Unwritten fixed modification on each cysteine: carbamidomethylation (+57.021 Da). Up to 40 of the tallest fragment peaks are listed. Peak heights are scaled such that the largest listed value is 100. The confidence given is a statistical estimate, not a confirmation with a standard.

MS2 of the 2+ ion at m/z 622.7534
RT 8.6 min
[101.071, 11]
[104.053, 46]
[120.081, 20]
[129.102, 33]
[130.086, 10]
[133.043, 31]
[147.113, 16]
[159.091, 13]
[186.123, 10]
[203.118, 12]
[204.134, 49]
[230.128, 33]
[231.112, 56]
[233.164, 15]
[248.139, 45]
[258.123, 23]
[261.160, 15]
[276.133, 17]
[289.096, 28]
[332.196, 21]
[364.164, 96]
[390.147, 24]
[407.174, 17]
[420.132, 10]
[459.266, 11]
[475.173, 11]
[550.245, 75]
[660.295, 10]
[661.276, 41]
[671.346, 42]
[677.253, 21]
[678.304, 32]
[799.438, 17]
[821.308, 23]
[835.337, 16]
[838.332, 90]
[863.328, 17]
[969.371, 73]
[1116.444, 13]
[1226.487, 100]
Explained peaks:
147.11 y1 +K
204.13 y2 +G
364.16 y3 +C
550.25 y4 +W
678.30 y5 +Q
838.33 y6 +C
969.37 y7 +M
1116.44 y8 +F
276.13 b2 +QF
407.17 b3 +M
129.10 y1-H2O
130.09 y1-NH3
186.12 y2-H2O
661.28 y5-NH3
821.31 y6-NH3
258.12 b2-H2O
390.15 b3-NH3
677.25 b5-H2O
863.33 b6-H2O
101.07 a1
248.14 a2
289.10 internal CQ
475.17 internal CQW
104.05 M immonium
120.08 F immonium
133.04 C(cam) immonium
159.09 W immonium
Putative peptide: QFMCQWCGK
Match confidence: very strong
Modified residues: only the fixed ones; Mass error: -1.1 ppm; Matched intensity: 71%; Bonds covered: 8 of 8; Observed mass: 1243.492 Da; Stretches of unproven order: none

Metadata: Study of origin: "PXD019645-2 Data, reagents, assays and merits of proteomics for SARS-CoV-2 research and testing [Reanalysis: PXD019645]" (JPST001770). The enzyme used for digestion was trypsin. Run on Orbitrap Fusion Lumos.